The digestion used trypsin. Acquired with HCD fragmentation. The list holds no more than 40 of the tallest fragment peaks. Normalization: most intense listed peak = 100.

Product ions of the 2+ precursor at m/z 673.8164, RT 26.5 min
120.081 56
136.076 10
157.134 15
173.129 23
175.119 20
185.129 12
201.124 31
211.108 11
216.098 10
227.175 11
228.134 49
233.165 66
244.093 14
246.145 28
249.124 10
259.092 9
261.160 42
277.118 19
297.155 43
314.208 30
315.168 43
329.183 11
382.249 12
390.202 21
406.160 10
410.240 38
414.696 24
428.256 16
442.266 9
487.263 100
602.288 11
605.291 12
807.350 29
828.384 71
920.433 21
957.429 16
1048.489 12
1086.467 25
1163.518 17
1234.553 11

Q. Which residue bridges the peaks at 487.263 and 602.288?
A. With a residue mass of 115.027, aspartate (D) matches the gap of 115.025.

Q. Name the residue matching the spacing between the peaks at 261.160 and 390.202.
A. The distance between the peaks is 129.042, which fits the residue mass of glutamate (E), 129.043.

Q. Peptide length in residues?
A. Number of residues: 11.

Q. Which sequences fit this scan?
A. IFEEPEDPQSR, 99%

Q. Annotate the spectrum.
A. y1 (175.119), y4 (487.263), y5 (602.288), y7 (828.384), y7 2+ (414.696), y9 (1086.467), b2 (261.160), b3 (390.202), a2 (233.165), QS internal (216.098), FE-CO internal (249.124), EE internal (259.092), FE internal (277.118), FEE internal (406.160), immonium F (120.081)

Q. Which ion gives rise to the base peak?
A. m/z 487.263 is labelled y4, which refers to the last 4 residues (PQSR), charge 1+.

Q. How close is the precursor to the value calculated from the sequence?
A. The calculated m/z equals 673.8148; accordingly, the error equals +2.4 ppm.

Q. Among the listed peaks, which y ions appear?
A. y1, y4, y5, y7 and y9.